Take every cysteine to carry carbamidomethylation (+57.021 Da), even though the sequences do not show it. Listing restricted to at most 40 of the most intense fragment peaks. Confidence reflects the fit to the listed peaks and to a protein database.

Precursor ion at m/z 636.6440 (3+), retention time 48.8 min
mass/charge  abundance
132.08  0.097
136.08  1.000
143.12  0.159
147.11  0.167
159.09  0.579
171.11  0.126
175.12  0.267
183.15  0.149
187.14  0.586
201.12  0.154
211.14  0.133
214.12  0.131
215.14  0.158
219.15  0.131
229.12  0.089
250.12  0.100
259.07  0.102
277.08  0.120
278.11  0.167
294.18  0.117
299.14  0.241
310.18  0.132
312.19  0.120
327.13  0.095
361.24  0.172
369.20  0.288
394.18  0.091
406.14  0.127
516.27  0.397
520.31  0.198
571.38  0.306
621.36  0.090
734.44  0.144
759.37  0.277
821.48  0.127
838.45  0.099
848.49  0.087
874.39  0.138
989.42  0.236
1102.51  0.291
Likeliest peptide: LGLEM(+15.99)FVLDDGWFGHR (weak, 50%) / LGIEM(+15.99)FVLDDGWFGHR (weak, 50%)
The I/L forms fit the peaks equally well.
Precursor neutral mass: 1906.910 Da
Fragment matches under the best match:
mz,ion
175.12,y1
369.20,y3
516.27,y4
759.37,y6
874.39,y7
989.42,y8
1102.51,y9
171.11,b2
143.12,a2
394.18,internal-M(+15.99)FV
159.09,W immonium

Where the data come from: Proteins were proteolysed with trypsin. Instrument: Q Exactive (fragmentation by HCD).